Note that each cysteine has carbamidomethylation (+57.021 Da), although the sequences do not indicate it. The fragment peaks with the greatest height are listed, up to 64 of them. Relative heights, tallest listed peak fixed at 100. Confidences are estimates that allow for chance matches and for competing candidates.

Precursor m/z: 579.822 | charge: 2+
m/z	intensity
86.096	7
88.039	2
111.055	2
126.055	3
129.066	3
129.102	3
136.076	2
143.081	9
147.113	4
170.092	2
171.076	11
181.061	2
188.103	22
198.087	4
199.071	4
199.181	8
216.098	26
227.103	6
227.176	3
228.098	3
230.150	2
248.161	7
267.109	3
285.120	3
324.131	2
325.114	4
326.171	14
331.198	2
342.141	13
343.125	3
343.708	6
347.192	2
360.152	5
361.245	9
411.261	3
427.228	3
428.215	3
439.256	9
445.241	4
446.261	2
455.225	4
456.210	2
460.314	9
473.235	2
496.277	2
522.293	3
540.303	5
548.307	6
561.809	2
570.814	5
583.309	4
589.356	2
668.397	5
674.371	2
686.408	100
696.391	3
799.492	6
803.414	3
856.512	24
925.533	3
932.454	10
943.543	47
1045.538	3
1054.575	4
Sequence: NTSGIPEVLTK
Estimated confidence: firm
Mods: none; Theoretical neutral mass: 1157.6292 Da; Cleavages seen: 9 of 10; Protein match: Plastid-lipid-associated protein 13 (KIW84_062793, A0A9D4W5Y0); Location: 272-282; Precursor neutral mass: 1157.629 Da
Explained peaks:
86.096	7	immonium L/I
88.039	2	unknown
111.055	2	unknown
126.055	3	unknown
129.066	3	unknown
129.102	3	y1-18
136.076	2	unknown
143.081	9	unknown
147.113	4	y1
170.092	2	unknown
171.076	11	unknown
181.061	2	unknown
188.103	22	a2
198.087	4	b2-18
199.071	4	b2-17
199.181	8	unknown
216.098	26	b2
227.103	6	int. PE
227.176	3	unknown
228.098	3	unknown
230.150	2	y2-18
248.161	7	y2
267.109	3	unknown
285.120	3	b3-18
324.131	2	unknown
325.114	4	unknown
326.171	14	int. PEV
331.198	2	unknown
342.141	13	b4-18
343.125	3	b4-17
343.708	6	y6^2
347.192	2	unknown
360.152	5	b4
361.245	9	y3
411.261	3	unknown
427.228	3	unknown
428.215	3	unknown
439.256	9	int. IPEV
445.241	4	a5
446.261	2	unknown
455.225	4	b5-18
456.210	2	b5-17
460.314	9	y4
473.235	2	b5
496.277	2	unknown
522.293	3	unknown
540.303	5	int. PEVLT
548.307	6	unknown
561.809	2	unknown
570.814	5	precursor-18^2
583.309	4	unknown
589.356	2	y5
668.397	5	y6-18
674.371	2	unknown
686.408	100	y6
696.391	3	unknown
799.492	6	y7
803.414	3	unknown
856.512	24	y8
925.533	3	y9-18
932.454	10	unknown
943.543	47	y9
1045.538	3	unknown
1054.575	4	unknown

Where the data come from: Species of origin: Lathyrus oleraceus. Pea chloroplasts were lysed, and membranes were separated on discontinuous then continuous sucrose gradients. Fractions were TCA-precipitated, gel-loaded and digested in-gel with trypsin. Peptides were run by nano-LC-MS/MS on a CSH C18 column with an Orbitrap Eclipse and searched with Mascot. Sample details: material: chloroplast membrane fraction; extract: sucrose gradient membrane fraction, in-gel tryptic digest. Cleavage enzyme: trypsin. Tandem mass spectra were obtained on Orbitrap Eclipse.